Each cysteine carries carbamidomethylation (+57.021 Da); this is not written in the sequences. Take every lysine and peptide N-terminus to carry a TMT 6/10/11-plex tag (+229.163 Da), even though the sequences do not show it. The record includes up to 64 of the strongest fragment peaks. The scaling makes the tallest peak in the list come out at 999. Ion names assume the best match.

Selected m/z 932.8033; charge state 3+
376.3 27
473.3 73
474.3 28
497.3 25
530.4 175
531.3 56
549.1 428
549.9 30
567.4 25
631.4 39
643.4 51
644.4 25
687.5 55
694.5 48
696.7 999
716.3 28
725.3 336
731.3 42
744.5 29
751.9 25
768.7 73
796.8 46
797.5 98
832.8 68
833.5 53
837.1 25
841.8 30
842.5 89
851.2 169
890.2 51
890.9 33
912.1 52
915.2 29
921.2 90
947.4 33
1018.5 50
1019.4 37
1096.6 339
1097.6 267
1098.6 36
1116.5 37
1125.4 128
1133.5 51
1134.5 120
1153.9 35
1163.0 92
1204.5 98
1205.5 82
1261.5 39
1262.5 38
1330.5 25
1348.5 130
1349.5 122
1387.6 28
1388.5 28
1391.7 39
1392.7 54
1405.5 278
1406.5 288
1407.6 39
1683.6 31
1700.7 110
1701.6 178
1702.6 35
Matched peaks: 376.3 is y1 +K, 473.3 is y2 +P, 530.4 is y3 +G, 643.4 is y4 +L, 744.5 is y5 +T, 1096.6 is y9, 549.1 is y9^2, 1391.7 is y12 +PPT, 696.7 is y12^2, 725.3 is y13^2 +G, 731.3 is b4, 947.4 is b6 +SE, 1018.5 is b7 +A, 1133.5 is b8 +D, 1204.5 is b9 +A, 1261.5 is b10 +G, 1348.5 is b11 +S, 1405.5 is b12 +G, 751.9 is b13^2 +P, 1700.7 is b15 +PT, 851.2 is b15^2, 1134.5 is b21^2, 1163.0 is b22^2 +G, 1330.5 is b11-18, 1387.6 is b12-18, 1388.5 is b12-17, 1683.6 is b15-17, 841.8 is b15-18^2, 1125.4 is b21-18^2 or b21-17^2, 531.3 is y3 13C, 644.4 is y4 13C, 1019.4 is b7 13C, 1205.5 is b9 13C, 1262.5 is b10 13C, 1349.5 is b11 13C, 1406.5 is b12 13C
Match: DEEQSEADAGSGPPTPGPTTLGPK
ID confidence: confident
PTMs: only the fixed ones
Elemental formula: C113[13C]8H192N28[15N]2O45
Precursor mass error: +0.5 ppm
Intensity explained: 74%
Taxon: Homo sapiens
Observed mass: 2795.388 Da
Order taken from the database: D1-Q4, S5-E6, P14-T15, P16-T19

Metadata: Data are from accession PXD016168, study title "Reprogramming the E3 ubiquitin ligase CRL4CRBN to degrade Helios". Organism of origin: Homo sapiens. Conditions of this sample: run type: fraction series; strain: Jurkat; material: cells; health: T-cell acute lymphoblastic leukemia cell line; time: 4 hours; tmt channels: vehicle (DMSO) x3, ALV1 1 µM, ALV2 1 µM; fraction: 6. Digestion: trypsin. MS instrument: Orbitrap Fusion Lumos | fragmentation: CID. The fragment scans are low resolution (about ±0.5 m/z).